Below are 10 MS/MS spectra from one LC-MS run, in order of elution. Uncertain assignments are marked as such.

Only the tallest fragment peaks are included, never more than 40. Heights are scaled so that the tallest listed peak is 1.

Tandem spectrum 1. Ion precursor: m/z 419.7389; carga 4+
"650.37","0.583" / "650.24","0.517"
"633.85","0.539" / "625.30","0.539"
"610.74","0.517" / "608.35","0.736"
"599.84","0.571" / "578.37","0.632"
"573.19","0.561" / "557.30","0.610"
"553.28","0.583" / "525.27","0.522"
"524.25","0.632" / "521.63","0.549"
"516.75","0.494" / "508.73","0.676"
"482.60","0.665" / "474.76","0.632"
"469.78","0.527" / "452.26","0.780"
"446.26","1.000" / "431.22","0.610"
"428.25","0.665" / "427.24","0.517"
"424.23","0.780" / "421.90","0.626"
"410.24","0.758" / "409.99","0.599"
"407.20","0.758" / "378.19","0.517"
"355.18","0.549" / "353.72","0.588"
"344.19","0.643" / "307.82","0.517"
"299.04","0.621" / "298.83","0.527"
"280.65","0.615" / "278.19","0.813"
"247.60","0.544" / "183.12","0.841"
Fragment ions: no assignments
Plausible peptides: no reliable match

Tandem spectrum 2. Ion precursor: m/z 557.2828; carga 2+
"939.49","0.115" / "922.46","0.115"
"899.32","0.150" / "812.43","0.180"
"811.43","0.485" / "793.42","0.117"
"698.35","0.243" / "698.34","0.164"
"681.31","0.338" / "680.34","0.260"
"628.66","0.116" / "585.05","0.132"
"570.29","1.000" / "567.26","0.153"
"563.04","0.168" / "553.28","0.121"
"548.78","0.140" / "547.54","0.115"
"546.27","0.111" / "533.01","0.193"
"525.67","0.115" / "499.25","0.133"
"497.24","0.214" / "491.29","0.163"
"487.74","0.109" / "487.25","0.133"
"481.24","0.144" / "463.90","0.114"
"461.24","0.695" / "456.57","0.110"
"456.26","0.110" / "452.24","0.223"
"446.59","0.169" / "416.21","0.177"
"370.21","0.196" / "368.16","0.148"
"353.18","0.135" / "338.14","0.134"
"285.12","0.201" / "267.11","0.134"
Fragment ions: {"y3+ +HTL": 370.21, "y4+ +E": 499.25, "y5+ +A": 570.29, "y6+ +Q": 698.35, "y7+ +L": 811.43, "y8+ +Q": 939.49, "b4+": 416.21, "y4-H2O+": 481.24, "y6-H2O+": 680.34, "y6-NH3+": 681.31, "y7-H2O+": 793.42, "y8-NH3+": 922.46, "y8-H2O++": 461.24, "b3-H2O+": 285.12, "precursor-NH3++": 548.78, "internal EH": 267.11, "internal EHT": 368.16}
Plausible peptides:
1) SSQLQAEHTL (99%)
Protein: Rho GTPase-activating protein 35 (Arhgap35, Q91YM2); Protein positions: 1490-1499; Protein's organism: Mus musculus

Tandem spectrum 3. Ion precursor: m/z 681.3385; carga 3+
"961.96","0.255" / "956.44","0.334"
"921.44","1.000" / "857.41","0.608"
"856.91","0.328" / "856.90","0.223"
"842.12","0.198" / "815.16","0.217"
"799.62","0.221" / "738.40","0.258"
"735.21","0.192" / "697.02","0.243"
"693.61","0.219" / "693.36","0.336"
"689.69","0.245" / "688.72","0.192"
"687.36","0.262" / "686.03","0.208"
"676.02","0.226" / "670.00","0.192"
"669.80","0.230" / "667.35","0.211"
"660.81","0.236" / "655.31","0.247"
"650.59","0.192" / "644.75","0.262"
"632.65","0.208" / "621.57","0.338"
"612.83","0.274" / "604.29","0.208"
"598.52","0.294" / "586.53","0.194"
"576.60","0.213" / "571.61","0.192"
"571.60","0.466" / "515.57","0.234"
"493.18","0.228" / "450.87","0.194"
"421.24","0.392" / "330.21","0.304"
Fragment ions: {"y14++": 856.91, "y15++ +E": 921.44, "y16-NH3++": 956.44, "y14++ isotope": 857.41}
Plausible peptides:
1) LSEEARRQTDDKNSFVF (35%)
2) anything else (65%)

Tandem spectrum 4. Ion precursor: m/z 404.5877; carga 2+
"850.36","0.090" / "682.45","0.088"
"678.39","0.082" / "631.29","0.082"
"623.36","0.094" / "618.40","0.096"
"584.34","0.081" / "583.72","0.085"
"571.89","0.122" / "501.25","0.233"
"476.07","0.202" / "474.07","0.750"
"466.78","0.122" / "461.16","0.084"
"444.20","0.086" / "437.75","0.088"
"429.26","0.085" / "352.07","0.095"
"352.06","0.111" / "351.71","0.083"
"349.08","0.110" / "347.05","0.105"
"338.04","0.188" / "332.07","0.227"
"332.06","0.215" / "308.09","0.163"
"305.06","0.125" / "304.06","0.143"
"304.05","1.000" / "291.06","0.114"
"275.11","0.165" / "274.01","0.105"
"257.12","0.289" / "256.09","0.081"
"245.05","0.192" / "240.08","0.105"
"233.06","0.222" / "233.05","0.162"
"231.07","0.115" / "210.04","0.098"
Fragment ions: no assignments
Plausible peptides: unidentified

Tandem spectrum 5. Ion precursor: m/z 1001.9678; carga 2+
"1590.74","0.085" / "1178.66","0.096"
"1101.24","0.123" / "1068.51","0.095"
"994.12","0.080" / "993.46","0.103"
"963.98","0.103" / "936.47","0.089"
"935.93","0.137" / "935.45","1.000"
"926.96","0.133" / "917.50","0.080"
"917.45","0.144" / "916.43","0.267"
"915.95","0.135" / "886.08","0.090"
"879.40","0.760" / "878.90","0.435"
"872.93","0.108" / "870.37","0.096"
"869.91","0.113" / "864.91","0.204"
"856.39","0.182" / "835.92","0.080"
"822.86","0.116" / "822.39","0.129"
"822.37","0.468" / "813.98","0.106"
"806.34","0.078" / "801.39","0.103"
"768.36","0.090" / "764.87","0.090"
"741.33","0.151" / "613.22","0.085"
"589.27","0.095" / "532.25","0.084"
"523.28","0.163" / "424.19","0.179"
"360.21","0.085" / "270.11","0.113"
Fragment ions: {"y3+ +LLD": 360.21, "y4+ +Y": 523.28, "y17++": 915.95, "b3+ +DGP": 270.11, "b5+ +PG": 424.19, "b16++": 822.37, "b17++ +L": 878.90, "b18++ +L": 935.45, "y18-NH3++": 935.93, "b17-H2O++": 869.91, "b17-NH3++": 870.37, "precursor-NH3++": 993.46, "b17++ isotope": 879.40}
Plausible peptides:
1) DGPPGPGSPMSRSQEYLLD (90%)
Protein: Caskin-1 (Caskin1, Q6P9K8); Protein positions: 716-734; Protein's organism: Mus musculus

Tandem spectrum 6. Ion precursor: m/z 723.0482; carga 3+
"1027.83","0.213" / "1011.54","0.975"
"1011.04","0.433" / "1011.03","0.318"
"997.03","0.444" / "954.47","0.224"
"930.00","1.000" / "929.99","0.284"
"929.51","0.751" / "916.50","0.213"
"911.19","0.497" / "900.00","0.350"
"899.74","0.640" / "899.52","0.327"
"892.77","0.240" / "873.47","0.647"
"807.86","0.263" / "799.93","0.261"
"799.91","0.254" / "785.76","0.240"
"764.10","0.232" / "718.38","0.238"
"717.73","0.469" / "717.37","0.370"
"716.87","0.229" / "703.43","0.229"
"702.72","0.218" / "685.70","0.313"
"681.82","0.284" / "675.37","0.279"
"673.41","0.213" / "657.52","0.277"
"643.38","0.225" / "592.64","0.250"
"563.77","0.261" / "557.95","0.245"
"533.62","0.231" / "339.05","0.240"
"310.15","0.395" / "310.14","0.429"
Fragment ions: no assignments
Plausible peptides: unknown

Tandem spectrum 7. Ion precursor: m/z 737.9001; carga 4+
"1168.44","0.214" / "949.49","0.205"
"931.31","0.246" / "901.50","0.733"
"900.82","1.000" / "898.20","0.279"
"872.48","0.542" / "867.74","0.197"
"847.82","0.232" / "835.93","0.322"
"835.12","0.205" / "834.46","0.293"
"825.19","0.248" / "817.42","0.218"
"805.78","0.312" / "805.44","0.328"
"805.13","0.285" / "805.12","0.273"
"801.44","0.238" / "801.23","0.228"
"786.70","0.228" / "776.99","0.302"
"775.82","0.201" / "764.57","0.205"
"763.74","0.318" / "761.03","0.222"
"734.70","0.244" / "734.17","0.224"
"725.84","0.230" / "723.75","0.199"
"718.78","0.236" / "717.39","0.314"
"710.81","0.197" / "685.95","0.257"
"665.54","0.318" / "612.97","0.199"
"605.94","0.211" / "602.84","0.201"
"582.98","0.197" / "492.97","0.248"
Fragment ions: no assignments
Plausible peptides: unidentified

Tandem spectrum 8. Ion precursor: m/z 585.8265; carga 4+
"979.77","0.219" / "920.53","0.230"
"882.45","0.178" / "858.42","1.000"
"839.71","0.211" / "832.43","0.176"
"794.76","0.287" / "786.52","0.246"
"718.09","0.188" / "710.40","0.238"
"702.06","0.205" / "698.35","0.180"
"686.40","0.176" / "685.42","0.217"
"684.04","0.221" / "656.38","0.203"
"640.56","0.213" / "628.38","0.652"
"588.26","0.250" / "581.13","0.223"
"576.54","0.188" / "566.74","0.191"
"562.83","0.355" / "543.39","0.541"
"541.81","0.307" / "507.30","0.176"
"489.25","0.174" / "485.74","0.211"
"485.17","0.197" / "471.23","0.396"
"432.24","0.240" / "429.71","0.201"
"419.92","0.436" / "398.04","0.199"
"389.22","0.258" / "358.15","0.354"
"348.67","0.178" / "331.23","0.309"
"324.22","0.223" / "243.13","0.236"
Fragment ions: {"y3+ +AKL": 331.23, "y5+ +VL": 543.39, "y11++": 628.38, "b7+": 858.42, "b7++": 429.71, "internal PME": 358.15, "internal PMEI": 471.23}
Plausible peptides:
1) MQLKPMEINPEMLNKVLAKL (60%)
2) anything else (40%)

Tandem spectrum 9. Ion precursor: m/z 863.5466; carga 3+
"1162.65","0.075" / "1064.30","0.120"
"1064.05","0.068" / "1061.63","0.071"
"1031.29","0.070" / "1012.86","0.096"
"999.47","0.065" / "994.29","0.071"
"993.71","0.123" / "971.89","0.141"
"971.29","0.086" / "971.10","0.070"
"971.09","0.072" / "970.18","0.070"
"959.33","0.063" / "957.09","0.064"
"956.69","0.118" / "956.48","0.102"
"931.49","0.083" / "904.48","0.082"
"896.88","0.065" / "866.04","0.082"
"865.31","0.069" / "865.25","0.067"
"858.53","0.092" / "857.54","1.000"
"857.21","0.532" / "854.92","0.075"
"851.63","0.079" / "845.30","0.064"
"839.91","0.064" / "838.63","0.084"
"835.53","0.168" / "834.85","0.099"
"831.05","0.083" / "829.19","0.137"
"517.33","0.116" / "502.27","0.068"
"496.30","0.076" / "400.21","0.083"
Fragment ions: no assignments
Plausible peptides: not identified

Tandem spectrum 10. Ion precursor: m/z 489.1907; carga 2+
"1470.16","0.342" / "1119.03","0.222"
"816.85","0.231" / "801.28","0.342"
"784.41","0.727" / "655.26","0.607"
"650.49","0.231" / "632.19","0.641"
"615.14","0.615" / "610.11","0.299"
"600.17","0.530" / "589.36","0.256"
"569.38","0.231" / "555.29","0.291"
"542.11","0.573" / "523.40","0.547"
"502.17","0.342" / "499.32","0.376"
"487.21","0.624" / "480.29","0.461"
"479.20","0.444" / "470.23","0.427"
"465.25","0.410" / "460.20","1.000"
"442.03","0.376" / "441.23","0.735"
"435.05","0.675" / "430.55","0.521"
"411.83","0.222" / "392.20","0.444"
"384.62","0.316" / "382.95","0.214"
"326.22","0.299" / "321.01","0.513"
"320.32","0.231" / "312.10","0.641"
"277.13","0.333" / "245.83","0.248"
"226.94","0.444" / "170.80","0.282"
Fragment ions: no assignments
Plausible peptides: no confident match

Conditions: Sample: Mus musculus. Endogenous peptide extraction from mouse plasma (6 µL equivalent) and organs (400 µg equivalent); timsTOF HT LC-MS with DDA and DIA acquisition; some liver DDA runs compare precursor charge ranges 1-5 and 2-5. Recorded for this sample: material: cerebellum; extract: endogenous peptide extract. Which protease was used? None; the peptides were measured undigested. Run on timsTOF HT.